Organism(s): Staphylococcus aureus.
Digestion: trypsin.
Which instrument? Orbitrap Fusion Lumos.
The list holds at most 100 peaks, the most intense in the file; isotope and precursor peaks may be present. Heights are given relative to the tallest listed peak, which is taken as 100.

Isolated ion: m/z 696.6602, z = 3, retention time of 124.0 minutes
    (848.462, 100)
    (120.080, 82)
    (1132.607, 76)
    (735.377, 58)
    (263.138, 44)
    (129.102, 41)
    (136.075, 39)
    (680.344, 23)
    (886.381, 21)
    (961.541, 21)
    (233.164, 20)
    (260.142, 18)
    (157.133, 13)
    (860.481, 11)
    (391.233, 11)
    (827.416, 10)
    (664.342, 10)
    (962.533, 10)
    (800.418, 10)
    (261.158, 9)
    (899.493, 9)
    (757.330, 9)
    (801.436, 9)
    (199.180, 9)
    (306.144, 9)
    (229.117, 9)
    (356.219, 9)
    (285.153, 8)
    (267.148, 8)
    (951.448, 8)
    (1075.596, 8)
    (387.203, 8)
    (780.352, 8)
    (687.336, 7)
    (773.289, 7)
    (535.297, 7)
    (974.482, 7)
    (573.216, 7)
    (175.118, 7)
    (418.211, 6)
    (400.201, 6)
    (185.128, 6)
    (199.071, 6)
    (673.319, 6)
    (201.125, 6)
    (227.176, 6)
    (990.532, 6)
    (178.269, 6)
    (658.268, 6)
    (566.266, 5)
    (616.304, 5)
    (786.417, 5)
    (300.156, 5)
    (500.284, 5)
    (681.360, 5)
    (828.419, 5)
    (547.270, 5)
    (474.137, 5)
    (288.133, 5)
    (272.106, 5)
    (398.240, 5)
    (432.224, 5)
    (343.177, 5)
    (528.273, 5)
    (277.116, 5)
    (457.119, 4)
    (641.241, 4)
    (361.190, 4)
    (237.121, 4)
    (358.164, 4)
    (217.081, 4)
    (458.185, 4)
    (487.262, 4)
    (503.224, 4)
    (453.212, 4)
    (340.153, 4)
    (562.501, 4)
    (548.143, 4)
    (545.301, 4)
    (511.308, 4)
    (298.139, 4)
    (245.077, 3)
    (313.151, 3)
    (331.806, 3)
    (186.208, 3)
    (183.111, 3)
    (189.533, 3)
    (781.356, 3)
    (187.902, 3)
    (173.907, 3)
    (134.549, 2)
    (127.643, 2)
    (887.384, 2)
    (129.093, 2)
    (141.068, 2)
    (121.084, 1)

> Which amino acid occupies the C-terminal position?
Phenylalanine (F).

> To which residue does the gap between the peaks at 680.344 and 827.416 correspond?
Between the peaks lies a gap of 147.072, matching phenylalanine (F), for which the residue mass is 147.068.

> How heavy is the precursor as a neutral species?
That works out to 2086.959 Da: (m/z − 1.00728) × 3.

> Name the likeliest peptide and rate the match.
AIDNDEVEVEFFGTMKPF
Reliability: 99%

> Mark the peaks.
imm. F 120.080
y2 263.138
y6 680.344
b8 886.381
a2 157.133
y3 391.233
y7 827.416
b7 757.330
FGT internal 306.144
y8 974.482
GTMK internal 418.211
b2 185.128
b6 658.268
b3 300.156
y7 13C 828.419
FGT-H2O internal 288.133
TMK-H2O internal 343.177
b6-NH3 641.241
TMK internal 361.190
EVE internal 358.164
IDND internal 458.185
FFGT internal 453.212
EVE-H2O internal 340.153
b8 13C 887.384
imm. F 13C 121.084